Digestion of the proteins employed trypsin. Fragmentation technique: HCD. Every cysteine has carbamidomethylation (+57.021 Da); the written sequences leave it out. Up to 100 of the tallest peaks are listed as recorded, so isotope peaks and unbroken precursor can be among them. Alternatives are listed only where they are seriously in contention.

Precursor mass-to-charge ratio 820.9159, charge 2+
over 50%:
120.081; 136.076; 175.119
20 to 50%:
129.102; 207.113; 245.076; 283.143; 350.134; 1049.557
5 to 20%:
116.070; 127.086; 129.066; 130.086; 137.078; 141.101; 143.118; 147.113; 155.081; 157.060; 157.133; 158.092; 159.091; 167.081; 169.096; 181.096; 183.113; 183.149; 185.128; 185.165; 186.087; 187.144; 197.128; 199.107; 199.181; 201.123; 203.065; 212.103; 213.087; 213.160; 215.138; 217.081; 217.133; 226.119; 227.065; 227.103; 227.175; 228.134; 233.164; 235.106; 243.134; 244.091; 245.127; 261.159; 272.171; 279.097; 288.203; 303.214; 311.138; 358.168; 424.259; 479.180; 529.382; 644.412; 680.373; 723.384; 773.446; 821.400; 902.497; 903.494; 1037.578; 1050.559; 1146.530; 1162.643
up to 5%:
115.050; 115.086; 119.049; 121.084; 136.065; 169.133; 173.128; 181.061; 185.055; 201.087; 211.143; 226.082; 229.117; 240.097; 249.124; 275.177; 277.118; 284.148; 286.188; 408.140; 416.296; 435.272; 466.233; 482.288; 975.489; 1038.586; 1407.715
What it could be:
* AYDELFEEDLLKR (confident, 99%)
Modifications: none; Elemental formula: C74H113N17O25; Precursor mass error: +4.8 ppm; Share of listed intensity explained: 56%; Bond coverage: 11 of 12; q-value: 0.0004; Neutral mass: 1639.817 Da; Residues whose order the peaks leave open: A1-Y2
Fragment annotation: imm. Y at 136.076; imm. F at 120.081; y1 at 175.119; a2 at 207.113; y8 at 1049.557; DE internal at 245.076; b3 at 350.134; y4 at 529.382; b2 at 235.106; YD internal at 279.097; y8 isotope at 1050.559; y7 at 902.497; y1-NH3 at 158.092; EL-CO internal at 215.138; LL-CO internal at 199.181; y6 at 773.446; y9 at 1162.643; y2 at 303.214; EL internal at 243.134; DE-CO internal at 217.081; y5 at 644.412; LF internal at 261.159; imm. Y isotope at 137.078; y7 isotope at 903.494; LF-CO internal at 233.164; DL-CO internal at 201.123; b4 at 479.180; LL internal at 227.175; DE-H2O internal at 227.065; imm. F isotope at 121.084; FE internal at 277.118; YDE internal at 408.140; FE-CO internal at 249.124; DL internal at 229.117; y3 at 416.296; y2-NH3 at 286.188